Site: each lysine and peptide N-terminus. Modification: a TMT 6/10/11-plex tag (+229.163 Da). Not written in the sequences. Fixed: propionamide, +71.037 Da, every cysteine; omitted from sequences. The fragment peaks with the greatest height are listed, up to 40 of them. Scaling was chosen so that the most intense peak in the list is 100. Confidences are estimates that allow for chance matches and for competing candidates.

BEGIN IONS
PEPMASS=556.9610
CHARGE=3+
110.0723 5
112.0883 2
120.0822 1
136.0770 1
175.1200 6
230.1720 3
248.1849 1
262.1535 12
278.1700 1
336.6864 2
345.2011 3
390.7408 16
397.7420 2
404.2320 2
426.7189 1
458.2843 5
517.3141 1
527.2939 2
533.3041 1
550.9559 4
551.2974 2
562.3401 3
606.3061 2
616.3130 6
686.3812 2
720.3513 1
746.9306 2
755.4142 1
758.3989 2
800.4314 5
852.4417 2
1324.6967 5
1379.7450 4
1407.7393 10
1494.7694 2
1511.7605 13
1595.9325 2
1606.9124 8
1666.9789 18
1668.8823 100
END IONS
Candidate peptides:
1. DLPMNPRPQESR (prob. 99%)
Modified residues: only the fixed ones | Formula: C67[13C]4H118N21[15N]O22S | Mass error: -0.3 ppm | Intensity explained: 66% | Bonds covered: 7 of 11 | Organism: Mus musculus
Annotation:
immonium R-NH3: 112.0883
y1: 175.1200
cleaved tag: 230.1720
y2: 262.1535
b1: 345.2011
y7-NH3²⁺: 426.7189
b2: 458.2843
b7²⁺: 527.2939
p-NH3³⁺: 551.2974
y10²⁺: 606.3061
y5: 616.3130
b4: 686.3812
b5: 800.4314
y7-NH3: 852.4417
y11: 1324.6967
a10: 1379.7450
b10: 1407.7393
b11: 1494.7694
p: 1668.8823

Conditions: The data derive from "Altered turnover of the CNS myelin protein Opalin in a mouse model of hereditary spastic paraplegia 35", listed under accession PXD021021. Sample from Mus musculus. Recorded for this sample: material: brain myelin; mixed conditions: wild type and FA2H knockout at 6, 13 and 17 months. Digestion was done with trypsin. Data acquired on LTQ Orbitrap Velos. These are deconvoluted peaks, so an ion of higher charge, the precursor included, can appear at its 1+ m/z.